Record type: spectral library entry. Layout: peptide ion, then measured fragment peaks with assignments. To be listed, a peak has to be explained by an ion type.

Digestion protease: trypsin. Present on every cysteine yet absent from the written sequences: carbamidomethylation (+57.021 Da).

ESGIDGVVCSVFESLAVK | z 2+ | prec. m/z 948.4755
199.072 [4] [b2-18]
246.182 [4] [y2]
256.093 [4] [b3-18]
272.124 [3] [internal DGV]
274.103 [9] [b3]
286.140 [6] [internal GID]
317.219 [6] [y3]
359.193 [7] [a4]
369.176 [11] [b4-18]
373.171 [4] [internal SGID]
387.188 [3] [b4]
430.304 [3] [y4]
484.203 [9] [b5-18]
502.213 [3] [b5]
517.336 [10] [y5]
541.226 [14] [b6-18]
630.310 [7] [a7]
640.293 [14] [b7-18]
646.378 [8] [y6]
658.301 [8] [b7]
739.361 [3] [b8-18]
757.371 [4] [b8]
793.447 [19] [y7]
892.515 [7] [y8]
979.548 [21] [y9]
1139.578 [66] [y10]
1238.645 [100] [y11]
1337.721 [9] [y12]
1394.735 [28] [y13]
1509.763 [38] [y14]
Confidence: almost certain